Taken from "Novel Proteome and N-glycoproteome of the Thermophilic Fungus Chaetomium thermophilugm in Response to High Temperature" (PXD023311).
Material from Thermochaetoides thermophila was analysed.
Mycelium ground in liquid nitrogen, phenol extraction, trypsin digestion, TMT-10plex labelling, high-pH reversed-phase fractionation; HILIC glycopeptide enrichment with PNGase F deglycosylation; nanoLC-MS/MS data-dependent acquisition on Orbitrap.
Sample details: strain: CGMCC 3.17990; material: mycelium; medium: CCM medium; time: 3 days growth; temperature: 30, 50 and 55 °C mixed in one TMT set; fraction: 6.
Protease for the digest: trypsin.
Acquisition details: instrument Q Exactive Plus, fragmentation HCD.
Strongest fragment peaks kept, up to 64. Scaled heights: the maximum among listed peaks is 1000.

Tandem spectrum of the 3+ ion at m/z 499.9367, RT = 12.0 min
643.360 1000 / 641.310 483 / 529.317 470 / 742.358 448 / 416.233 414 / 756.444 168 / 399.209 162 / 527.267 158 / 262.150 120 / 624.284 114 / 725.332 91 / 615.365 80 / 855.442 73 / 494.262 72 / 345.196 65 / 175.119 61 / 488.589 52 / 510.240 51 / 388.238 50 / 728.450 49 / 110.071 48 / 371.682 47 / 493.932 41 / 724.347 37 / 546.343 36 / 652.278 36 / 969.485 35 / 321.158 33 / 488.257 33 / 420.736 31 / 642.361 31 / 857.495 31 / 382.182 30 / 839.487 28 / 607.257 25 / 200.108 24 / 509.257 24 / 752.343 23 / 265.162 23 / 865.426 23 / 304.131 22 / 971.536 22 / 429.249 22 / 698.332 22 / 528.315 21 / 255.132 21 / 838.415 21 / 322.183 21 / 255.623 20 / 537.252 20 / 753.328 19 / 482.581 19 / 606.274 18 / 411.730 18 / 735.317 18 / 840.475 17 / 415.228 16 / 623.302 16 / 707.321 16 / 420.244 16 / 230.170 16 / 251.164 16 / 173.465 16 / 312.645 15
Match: [TMT6plex]-DALNLTNQHSR, probability 99%
Molecular formula: C59[13C]4H105N20[15N]O21
Theoretical neutral mass: 1496.7898 Da
Explained intensity: 88%
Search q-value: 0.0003
Source protein: Putative 60S ribosomal protein (CTHT_0070250, G0SHJ6)
Protein positions: 31-41
Observed mass: 1496.788 Da
Annotation:
mz,ion
110.071,imm. H
175.119,y(1)
200.108,y(3)(2+)
230.170,whole tag
255.132,y(4)-H2O(2+)
255.623,y(4)-NH3(2+)
262.150,y(2)
312.645,y(5)-NH3(2+)
321.158,y(5)(2+)
345.196,b(1)
371.682,y(6)(2+)
382.182,y(3)-NH3
388.238,a(2)
399.209,y(3)
416.233,b(2)
493.932,precursor-H2O(3+)
494.262,precursor-NH3(3+)
509.257,y(4)-H2O
510.240,y(4)-NH3
527.267,y(4)
529.317,b(3)
615.365,a(4)
623.302,y(5)-H2O
624.284,y(5)-NH3
641.310,y(5)
643.360,b(4)
724.347,y(6)-H2O
725.332,y(6)-NH3
728.450,a(5)
742.358,y(6)
756.444,b(5)
838.415,y(7)-NH3
839.487,b(6)-H2O
855.442,y(7)
857.495,b(6)
969.485,y(8)
971.536,b(7)